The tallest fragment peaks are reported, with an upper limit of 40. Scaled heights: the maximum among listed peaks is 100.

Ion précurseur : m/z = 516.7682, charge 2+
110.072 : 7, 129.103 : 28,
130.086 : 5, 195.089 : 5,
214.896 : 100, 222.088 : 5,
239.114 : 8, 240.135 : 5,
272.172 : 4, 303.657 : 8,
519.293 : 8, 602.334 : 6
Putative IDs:
1. KTHM(+15.99)PFQK 60%
Observed mass: 1031.522 Da
Annotated peaks:
519.293 → y4
129.103 → y1-18
130.086 → y1-17
602.334 → y5-64
110.072 → Imm-H

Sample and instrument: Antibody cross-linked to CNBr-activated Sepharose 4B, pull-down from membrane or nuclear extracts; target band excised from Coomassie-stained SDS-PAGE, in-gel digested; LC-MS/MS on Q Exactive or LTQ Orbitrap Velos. Recorded for this sample: material: SDS-PAGE gel band of immunoprecipitate; treatment: immunoprecipitation with monoclonal antibody; extract: antibody pull-down, in-gel digest. The protein sample was treated with trypsin for digestion. How were the ions fragmented? By HCD.